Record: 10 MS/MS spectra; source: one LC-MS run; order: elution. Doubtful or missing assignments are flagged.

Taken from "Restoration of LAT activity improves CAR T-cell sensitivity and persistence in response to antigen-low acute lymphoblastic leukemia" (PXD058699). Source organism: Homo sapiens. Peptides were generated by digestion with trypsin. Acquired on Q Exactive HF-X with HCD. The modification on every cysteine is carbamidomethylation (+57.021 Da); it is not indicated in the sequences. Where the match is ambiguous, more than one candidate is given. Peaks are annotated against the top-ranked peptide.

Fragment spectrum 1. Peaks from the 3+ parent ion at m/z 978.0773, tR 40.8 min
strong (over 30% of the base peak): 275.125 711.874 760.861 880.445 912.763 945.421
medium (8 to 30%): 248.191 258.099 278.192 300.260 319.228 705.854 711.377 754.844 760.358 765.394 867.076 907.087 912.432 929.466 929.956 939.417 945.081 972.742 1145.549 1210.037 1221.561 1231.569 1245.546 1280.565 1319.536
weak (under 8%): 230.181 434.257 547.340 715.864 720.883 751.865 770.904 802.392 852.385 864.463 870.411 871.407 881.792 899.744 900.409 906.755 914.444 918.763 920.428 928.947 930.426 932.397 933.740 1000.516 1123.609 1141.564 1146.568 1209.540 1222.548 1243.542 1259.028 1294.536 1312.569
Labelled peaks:
  230.18 y_2-H2O
  248.19 y_2
  275.13 b_2
  319.23 y_3
  434.26 y_4
  547.34 y_5
  770.90 y_14^2
  932.40 y_23^3
  945.42 parent-H3PO4^3
  1000.52 y_18-H3PO4^2
  1280.57 y_22-H3PO4^2
Proposed sequence: HHYDS[Phospho]DEK[Label:2H(4)]S[Phospho]ETR[Label:13C(6)]ENGVTDDLDAPK[Label:2H(4)] [tentative]; HHYDS[Phospho]DEK[Label:2H(4)]SETR[Label:13C(6)]ENGVT[Phospho]DDLDAPK[Label:2H(4)] [speculative]; HHY[Phospho]DSDEK[Label:2H(4)]S[Phospho]ETR[Label:13C(6)]ENGVTDDLDAPK[Label:2H(4)] [speculative]; HHYDS[Phospho]DEK[Label:2H(4)]SET[Phospho]R[Label:13C(6)]ENGVTDDLDAPK[Label:2H(4)] [speculative]
The site of the modification is ambiguous.
Measured neutral mass: 2931.210 Da

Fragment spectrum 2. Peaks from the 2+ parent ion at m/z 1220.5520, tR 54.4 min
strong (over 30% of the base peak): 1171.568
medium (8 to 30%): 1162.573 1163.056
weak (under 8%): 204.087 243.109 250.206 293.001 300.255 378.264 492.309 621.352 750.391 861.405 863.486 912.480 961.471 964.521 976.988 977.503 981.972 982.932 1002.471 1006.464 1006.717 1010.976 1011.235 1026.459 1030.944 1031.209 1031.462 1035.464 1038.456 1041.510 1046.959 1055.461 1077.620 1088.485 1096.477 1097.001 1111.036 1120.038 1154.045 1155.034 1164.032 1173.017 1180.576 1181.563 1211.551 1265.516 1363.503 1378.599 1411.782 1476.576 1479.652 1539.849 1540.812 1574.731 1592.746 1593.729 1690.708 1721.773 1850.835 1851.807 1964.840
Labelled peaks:
  243.11 internal-NQ
  250.21 y_2
  378.26 y_3
  492.31 y_4
  621.35 y_5
  750.39 y_6
  861.41 b_15-H3PO4^2
  863.49 y_7
  912.48 y_16-H3PO4^2
  961.47 y_16^2
  964.52 y_8
  976.99 y_17-H3PO4^2
  982.93 b_17-H3PO4^2
  1041.51 y_18-H3PO4^2
  1046.96 b_18-H3PO4^2
  1077.62 y_9
  1096.48 b_19-H3PO4^2
  1155.03 y_19^2
  1171.57 parent-H3PO4^2
  1211.55 parent-H2O^2
  1265.52 b_11-H3PO4
  1363.50 b_11
  1378.60 b_12-H3PO4
  1411.78 y_12
  1476.58 b_12
  1479.65 b_13-H3PO4
  1539.85 y_13
  1592.75 b_14-H3PO4
  1690.71 b_14
  1721.77 b_15-H3PO4
  1850.84 b_16-H3PO4
  1964.84 b_17-H3PO4
Proposed sequence: MEEES[Phospho]QSQGR[Label:13C(6)]DLTLEENQVK[Label:2H(4)] [tentative]; MEEESQS[Phospho]QGR[Label:13C(6)]DLTLEENQVK[Label:2H(4)] [tentative]
The site of the modification is ambiguous.
Measured neutral mass: 2439.089 Da

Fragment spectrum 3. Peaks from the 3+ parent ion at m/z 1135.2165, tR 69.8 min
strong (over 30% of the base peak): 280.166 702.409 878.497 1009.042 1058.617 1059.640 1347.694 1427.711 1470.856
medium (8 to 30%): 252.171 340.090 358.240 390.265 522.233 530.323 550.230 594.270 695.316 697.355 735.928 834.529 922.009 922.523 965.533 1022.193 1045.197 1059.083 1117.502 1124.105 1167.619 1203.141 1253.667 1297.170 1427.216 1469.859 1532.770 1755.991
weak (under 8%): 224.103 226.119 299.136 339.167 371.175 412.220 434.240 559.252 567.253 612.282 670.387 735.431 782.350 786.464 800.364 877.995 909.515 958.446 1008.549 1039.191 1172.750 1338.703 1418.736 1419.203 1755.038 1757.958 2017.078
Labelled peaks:
  226.12 internal-PQ
  299.14 internal-PSN
  339.17 b_4-H3PO4
  340.09 b_3
  358.24 internal-PQK[Label:2H(4)]
  371.18 internal-PLC
  390.27 y_4
  412.22 internal-PSNI
  522.23 a_5
  530.32 y_10^2
  550.23 b_5
  559.25 internal-PLCTS
  612.28 b_6-H3PO4
  670.39 internal-PQK[Label:2H(4)]PSQ
  702.41 y_7
  735.93 y_14^2
  786.46 y_15^2
  800.36 b_8-H3PO4
  834.53 y_8
  878.50 y_17^2
  922.01 y_18^2
  965.53 y_19^2
  1009.04 y_20^2
  1022.19 y_30^3
  1059.64 y_10
  1124.11 y_22^2
  1167.62 y_23^2
  1203.14 y_24^2
  1253.67 y_25^2
  1297.17 y_26^2
  1338.70 y_27-H2O^2
  1347.69 y_27^2
  1419.20 y_28-NH3^2
  1427.71 y_28^2
  1470.86 y_14
  1532.77 y_30^2
  1755.99 y_17
  2017.08 y_20
Proposed sequence: ATS[Phospho]PLCTSTASMVSSSPSTPSNIPQK[Label:2H(4)]PSQPAAK[Label:2H(4)] [good]; AT[Phospho]SPLCTSTASMVSSSPSTPSNIPQK[Label:2H(4)]PSQPAAK[Label:2H(4)] [speculative]
The site of the modification is ambiguous.
Mods: phosphorylation on S3, a SILAC label on K26 and a SILAC label on K33
Molecular formula: C138H224[2H]8N39O54PS2
Measured neutral mass: 3402.628 Da

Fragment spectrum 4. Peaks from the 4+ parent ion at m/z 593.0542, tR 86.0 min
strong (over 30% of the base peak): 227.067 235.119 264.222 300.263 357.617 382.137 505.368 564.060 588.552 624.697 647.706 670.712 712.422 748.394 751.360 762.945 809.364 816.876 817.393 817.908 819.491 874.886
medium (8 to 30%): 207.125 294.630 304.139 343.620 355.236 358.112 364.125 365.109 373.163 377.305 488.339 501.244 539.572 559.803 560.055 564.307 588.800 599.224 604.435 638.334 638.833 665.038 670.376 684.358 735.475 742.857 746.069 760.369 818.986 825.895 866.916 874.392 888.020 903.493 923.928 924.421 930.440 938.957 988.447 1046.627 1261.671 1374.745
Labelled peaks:
  207.13 internal-PH-CO
  227.07 b_2-NH3
  235.12 internal-PH
  264.22 y_2
  355.24 internal-QLL
  357.62 b_6-H2O^2
  358.11 b_6-NH3^2
  377.31 y_3
  488.34 y_4-NH3
  505.37 y_4
  588.55 parent-H2O^4
  588.80 parent-NH3^4
  604.44 y_5
  624.70 y_16^3
  712.42 y_12^2
  735.48 y_6
  751.36 b_13-H2O^2
  762.95 y_13^2
  809.36 b_14-NH3^2
  819.49 y_14^2
  874.39 b_15-H2O^2
  874.89 b_15-NH3^2
  888.02 y_15^2
  923.93 b_16-H2O^2
  924.42 b_16-NH3^2
  988.45 b_17-NH3^2
  1046.63 y_9
Proposed sequence: QDSS[Phospho]PHLTSQR[Label:13C(6)]PVDMVQLLK[Label:2H(4)] [fair]; QDS[Phospho]SPHLTSQR[Label:13C(6)]PVDMVQLLK[Label:2H(4)] [speculative]
The site of the modification is ambiguous.
Measured neutral mass: 2368.188 Da

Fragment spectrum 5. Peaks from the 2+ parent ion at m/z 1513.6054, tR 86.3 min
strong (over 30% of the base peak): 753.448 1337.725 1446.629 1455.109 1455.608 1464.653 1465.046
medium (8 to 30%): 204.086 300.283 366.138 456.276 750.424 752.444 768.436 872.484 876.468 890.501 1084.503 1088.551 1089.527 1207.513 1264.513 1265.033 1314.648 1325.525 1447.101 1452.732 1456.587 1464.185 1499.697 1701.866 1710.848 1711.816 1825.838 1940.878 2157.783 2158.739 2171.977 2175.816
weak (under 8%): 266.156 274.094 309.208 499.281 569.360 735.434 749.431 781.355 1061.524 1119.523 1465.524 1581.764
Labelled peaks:
  309.21 y_3
  456.28 y_4
  569.36 y_5
  735.43 y_7-H2O
  753.45 y_7
  872.48 y_8-H2O
  890.50 y_8
  1207.51 y_21^2
  1265.03 y_22^2
  1337.73 y_12
  1452.73 y_13
  1581.76 y_14
  1710.85 y_15
  1825.84 y_16
  1940.88 y_17
  2175.82 b_20-H3PO4
Proposed sequence: SGVSS[Phospho]DNEDDDDEEDGNYLHPSLFASK[Label:2H(4)] [tentative]; SGVS[Phospho]SDNEDDDDEEDGNYLHPSLFASK[Label:2H(4)] [speculative]; S[Phospho]GVSSDNEDDDDEEDGNYLHPSLFASK[Label:2H(4)] [speculative]
The site of the modification is ambiguous.
Measured neutral mass: 3025.196 Da

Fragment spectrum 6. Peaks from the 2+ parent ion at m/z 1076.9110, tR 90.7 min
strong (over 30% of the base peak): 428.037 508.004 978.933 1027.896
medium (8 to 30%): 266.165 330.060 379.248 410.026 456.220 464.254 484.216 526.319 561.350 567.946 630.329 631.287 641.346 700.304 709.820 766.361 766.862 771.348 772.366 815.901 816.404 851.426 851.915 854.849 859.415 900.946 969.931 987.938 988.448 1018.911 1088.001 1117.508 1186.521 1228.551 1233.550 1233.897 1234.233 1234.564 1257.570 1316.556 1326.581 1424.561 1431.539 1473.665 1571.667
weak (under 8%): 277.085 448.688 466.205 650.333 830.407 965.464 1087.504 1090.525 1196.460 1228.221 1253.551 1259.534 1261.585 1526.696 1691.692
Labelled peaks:
  266.17 y_2
  379.25 y_3
  456.22 a_5
  466.21 b_5-H2O
  484.22 b_5
  526.32 y_4
  631.29 b_6
  641.35 y_5
  700.30 b_7-H3PO4
  771.35 b_8-H3PO4
  854.85 y_14-H3PO4^2
  859.42 y_7
  988.45 y_8
  1117.51 y_9
  1186.52 y_10-H3PO4
  1257.57 y_11-H3PO4
  1424.56 y_12-H3PO4
Proposed sequence: ATSSHFS[Phospho]AS[Phospho]EESMDFLDK[Label:2H(4)] [firm]
Mods: phosphorylation on S7, phosphorylation on S9 and a SILAC label on K18
Molecular formula: C84H123[2H]4N21O39P2S
Measured neutral mass: 2151.807 Da

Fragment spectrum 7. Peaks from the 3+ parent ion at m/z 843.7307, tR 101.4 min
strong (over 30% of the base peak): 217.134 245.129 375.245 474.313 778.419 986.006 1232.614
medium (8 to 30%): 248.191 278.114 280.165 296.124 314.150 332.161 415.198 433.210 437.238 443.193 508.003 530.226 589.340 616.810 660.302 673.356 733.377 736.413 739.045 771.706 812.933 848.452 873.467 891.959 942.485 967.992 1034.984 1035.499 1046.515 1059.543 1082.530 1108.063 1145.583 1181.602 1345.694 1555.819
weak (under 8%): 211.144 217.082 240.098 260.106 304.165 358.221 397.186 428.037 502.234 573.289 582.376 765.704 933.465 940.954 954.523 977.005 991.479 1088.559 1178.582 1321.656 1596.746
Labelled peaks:
  211.14 internal-PL
  217.08 b_2
  217.13 internal-PF-CO
  245.13 internal-PF
  296.12 b_3-H2O
  314.15 internal-SPF-H2O
  332.16 internal-SPF
  358.22 y_3-NH3
  375.25 y_3
  433.21 internal-PFST
  437.24 y_7^2
  443.19 b_4-H2O
  474.31 y_4
  530.23 b_5-H2O
  573.29 y_10^2
  589.34 y_5
  616.81 y_11^2
  673.36 y_12^2
  736.41 y_6
  771.71 y_21^3
  778.42 y_14^2
  812.93 y_15-H3PO4^2
  848.45 y_16-H3PO4^2
  873.47 y_7
  891.96 y_17-H3PO4^2
  940.95 y_17^2
  942.49 y_18-H3PO4^2
  986.01 y_19-H3PO4^2
  991.48 y_18^2
  1034.98 y_19^2
  1059.54 y_20-H3PO4^2
  1088.56 y_9
  1108.06 y_21-H3PO4^2
  1145.58 y_10
  1232.61 y_11
  1345.69 y_12
Proposed sequence: ESPFSTSAS[Phospho]PLLSGSQHFDVPPR[Label:13C(6)] [firm]
Mods: phosphorylation on S9 and a heavy SILAC label on R23
Molecular formula: C102[13C]6H164N29O39P
Measured neutral mass: 2528.170 Da

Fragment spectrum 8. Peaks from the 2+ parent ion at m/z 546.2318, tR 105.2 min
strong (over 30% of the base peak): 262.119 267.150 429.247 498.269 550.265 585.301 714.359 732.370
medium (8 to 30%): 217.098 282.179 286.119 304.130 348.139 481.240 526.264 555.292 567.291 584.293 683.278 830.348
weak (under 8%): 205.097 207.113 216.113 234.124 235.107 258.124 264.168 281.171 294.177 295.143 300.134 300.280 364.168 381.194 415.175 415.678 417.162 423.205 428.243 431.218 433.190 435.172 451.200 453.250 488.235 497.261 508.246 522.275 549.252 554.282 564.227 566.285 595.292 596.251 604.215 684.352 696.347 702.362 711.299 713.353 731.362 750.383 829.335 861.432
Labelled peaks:
  205.10 internal-GF
  207.11 internal-FS-CO
  217.10 internal-FS-H2O
  234.12 a_3
  235.11 internal-FS
  262.12 b_3
  264.17 y_2-H2O
  267.15 internal-FF-CO
  282.18 y_2
  295.14 internal-FF
  415.68 y_6^2
  429.25 y_3
  498.27 y_4-H3PO4
  585.30 y_5-H3PO4
  596.25 y_4
  683.28 y_5
  732.37 y_6-H3PO4
  830.35 y_6
Proposed sequence: GGFFSS[Phospho]FMK[Label:2H(4)] [good]
Mods: phosphorylation on S6 and a SILAC label on K9
Molecular formula: C48H63[2H]4N10O15PS
Measured neutral mass: 1090.449 Da

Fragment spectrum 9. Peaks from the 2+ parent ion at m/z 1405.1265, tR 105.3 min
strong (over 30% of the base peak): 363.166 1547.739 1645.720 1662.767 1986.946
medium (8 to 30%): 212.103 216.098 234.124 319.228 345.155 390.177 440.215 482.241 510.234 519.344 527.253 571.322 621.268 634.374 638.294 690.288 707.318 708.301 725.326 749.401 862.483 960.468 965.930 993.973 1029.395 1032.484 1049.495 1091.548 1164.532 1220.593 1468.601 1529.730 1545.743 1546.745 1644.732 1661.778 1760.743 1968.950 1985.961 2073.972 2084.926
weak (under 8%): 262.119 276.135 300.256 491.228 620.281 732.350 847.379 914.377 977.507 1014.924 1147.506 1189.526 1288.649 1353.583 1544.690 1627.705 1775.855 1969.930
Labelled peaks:
  212.10 internal-PN
  216.10 internal-TN
  234.12 internal-NF-CO
  262.12 internal-NF
  276.14 internal-FQ
  319.23 y_3-H3PO4
  345.16 b_3-H2O
  363.17 b_3
  390.18 internal-NFQ
  440.22 internal-PNID
  482.24 a_4
  491.23 internal-TNFQ
  510.23 b_4
  519.34 y_5-H3PO4
  620.28 b_5-H2O
  621.27 b_5-NH3
  634.37 y_6-H3PO4
  638.29 b_5
  707.32 b_6-H2O
  708.30 b_6-NH3
  725.33 b_6
  732.35 y_6
  749.40 y_7-H3PO4
  847.38 y_7
  862.48 y_8-H3PO4
  960.47 y_8
  977.51 y_9-H3PO4
  993.97 y_18-H3PO4^2
  1032.48 b_9-NH3
  1049.50 b_9
  1091.55 y_10-H3PO4
  1147.51 b_10-NH3
  1164.53 b_10
  1189.53 y_10
  1220.59 y_11-H3PO4
  1547.74 y_14-H3PO4
  1627.71 y_14-H2O
  1645.72 y_14
  1662.77 y_15-H3PO4
  1760.74 y_15
  1775.86 y_16-H3PO4
  1986.95 y_18-H3PO4
  2073.97 y_19-H3PO4
  2084.93 y_18
Proposed sequence: FTNFQSPNIDPTEENDLDDSLS[Phospho]VK[Label:2H(4)] [good]; FTNFQSPNIDPTEENDLDDS[Phospho]LSVK[Label:2H(4)] [speculative]
The site of the modification is ambiguous.
Mods: phosphorylation on S22 and a SILAC label on K24
Molecular formula: C117H174[2H]4N29O49P
Measured neutral mass: 2808.238 Da

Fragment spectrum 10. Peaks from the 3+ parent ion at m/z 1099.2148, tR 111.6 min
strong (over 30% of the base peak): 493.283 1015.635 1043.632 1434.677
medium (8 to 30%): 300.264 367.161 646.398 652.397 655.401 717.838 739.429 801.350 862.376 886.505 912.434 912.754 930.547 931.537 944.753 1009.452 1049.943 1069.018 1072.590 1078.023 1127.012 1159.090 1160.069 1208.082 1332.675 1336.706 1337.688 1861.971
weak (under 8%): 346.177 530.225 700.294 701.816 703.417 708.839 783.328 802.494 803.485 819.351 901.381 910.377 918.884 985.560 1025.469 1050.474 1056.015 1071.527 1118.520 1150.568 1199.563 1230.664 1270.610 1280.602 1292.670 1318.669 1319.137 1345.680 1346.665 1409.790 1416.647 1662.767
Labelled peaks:
  367.16 internal-PPGD
  493.28 y_5
  530.23 internal-PPGDY
  646.40 b_6
  703.42 b_7
  708.84 y_14-H2O^2
  717.84 y_14^2
  802.49 b_8
  862.38 y_8
  930.55 b_9
  1009.45 y_9
  1015.64 a_10
  1043.63 b_10
  1078.02 y_22-H3PO4^2
  1127.01 y_22^2
  1280.60 y_12
  1336.71 y_14-H3PO4
  1409.79 b_14
  1416.65 y_14-H2O
  1434.68 y_14
  1861.97 b_18
Proposed sequence: R[Label:13C(6)]VVLGDGVQLPPGDYSTTPGGTLFSTT[Phospho]PGGTR[Label:13C(6)] [tentative]; R[Label:13C(6)]VVLGDGVQLPPGDYSTTPGGTLFS[Phospho]TTPGGTR[Label:13C(6)] [speculative]; R[Label:13C(6)]VVLGDGVQLPPGDYSTTPGGTLFST[Phospho]TPGGTR[Label:13C(6)] [speculative]
The site of the modification is ambiguous.
Measured neutral mass: 3294.623 Da